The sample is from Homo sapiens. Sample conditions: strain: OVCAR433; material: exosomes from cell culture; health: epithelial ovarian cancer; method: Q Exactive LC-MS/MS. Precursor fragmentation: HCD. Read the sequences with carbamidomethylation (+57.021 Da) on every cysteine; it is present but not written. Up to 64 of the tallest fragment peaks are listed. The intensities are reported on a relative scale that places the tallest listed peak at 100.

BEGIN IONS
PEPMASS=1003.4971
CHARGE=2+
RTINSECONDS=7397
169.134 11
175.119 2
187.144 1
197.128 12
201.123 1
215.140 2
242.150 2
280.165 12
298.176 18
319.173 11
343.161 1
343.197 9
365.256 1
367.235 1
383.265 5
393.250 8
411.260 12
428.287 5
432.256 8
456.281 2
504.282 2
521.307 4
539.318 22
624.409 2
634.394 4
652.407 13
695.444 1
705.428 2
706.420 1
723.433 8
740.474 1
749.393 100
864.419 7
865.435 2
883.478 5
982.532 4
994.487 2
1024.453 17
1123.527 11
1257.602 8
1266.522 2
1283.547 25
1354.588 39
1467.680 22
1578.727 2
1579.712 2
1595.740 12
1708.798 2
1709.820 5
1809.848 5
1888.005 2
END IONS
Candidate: PVTLQLACVCDPGYIGSR 0.99
Modifications: only the fixed ones
Molecular formula: C86H140N24O27S2
Precursor error: +1.8 ppm
Intensity explained: 95%
Bond coverage: 13 of 17
Protein's organism: Homo sapiens
Measured neutral mass: 2004.980 Da
Order not fixed by the main ion series: P1-V2, P12-Y14, G16-S17
Labelled peaks: 169.134 -> a2+ | 175.119 -> y1+ | 187.144 -> int TL-CO | 197.128 -> b2+ | 201.123 -> int VT | 215.140 -> int TL | 242.150 -> int LQ | 280.165 -> b3-H2O+ | 298.176 -> b3+ | 319.173 -> y3+ | 343.197 -> int TLQ | 383.265 -> a4+ | 393.250 -> b4-H2O+ | 411.260 -> b4+ | 432.256 -> y4+ | 456.281 -> int TLQL | 521.307 -> b5-H2O+ | 539.318 -> b5+ | 624.409 -> a6+ | 634.394 -> b6-H2O+ | 652.407 -> b6+ | 695.444 -> a7+ | 705.428 -> b7-H2O+ | 706.420 -> b7-NH3+ | 723.433 -> b7+ | 749.393 -> y7+ | 864.419 -> y8+ | 883.478 -> b8+ | 982.532 -> b9+ | 994.487 -> p-H2O++ | 1024.453 -> y9+ | 1123.527 -> y10+ | 1257.602 -> b11+ | 1266.522 -> y11-NH3+ | 1283.547 -> y11+ | 1354.588 -> y12+ | 1467.680 -> y13+ | 1578.727 -> y14-NH3+ | 1595.740 -> y14+ | 1708.798 -> y15+ | 1809.848 -> y16+